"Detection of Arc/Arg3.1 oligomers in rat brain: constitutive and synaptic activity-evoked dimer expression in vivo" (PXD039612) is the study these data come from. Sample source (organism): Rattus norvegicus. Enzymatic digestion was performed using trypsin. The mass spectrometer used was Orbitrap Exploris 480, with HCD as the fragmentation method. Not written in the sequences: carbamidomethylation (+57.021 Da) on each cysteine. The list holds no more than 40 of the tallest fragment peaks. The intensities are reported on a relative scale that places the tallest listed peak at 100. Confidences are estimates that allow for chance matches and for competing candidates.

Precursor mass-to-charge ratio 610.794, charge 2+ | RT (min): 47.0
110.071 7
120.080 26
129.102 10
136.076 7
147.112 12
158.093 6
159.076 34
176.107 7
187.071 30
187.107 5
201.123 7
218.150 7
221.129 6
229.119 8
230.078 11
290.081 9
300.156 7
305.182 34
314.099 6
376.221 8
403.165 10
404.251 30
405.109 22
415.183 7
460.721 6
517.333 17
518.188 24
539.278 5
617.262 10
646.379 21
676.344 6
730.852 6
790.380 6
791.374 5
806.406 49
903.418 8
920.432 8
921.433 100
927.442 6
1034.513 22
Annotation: 147.112 is y1 +K, 218.150 is y2 +A, 305.182 is y3 +S, 404.251 is y4 +V, 517.333 is y5 +I, 646.379 is y6 +E, 806.406 is y7 +C, 921.433 is y8 +D, 1034.513 is y9 +L, 187.071 is b2 +DA, 300.156 is b3 +L, 415.183 is b4 +D, 129.102 is y1-H2O, 201.123 is y2-NH3, 903.418 is y8-H2O, 159.076 is a2, 187.107 is int. VS, 229.119 is int. LD, 290.081 is int. CE, 403.165 is int. CEI, 405.109 is int. DCE, 518.188 is int. LDCE
Peptide: DALDCEIVSAK
Match confidence: very high
Also possible: none
Share of listed intensity explained: 77%; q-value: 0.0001; From protein: Adenylyl cyclase-associated protein 2 (Cap2, P52481); Measured neutral mass: 1219.573 Da; Order not shown by the fragments: D1-A2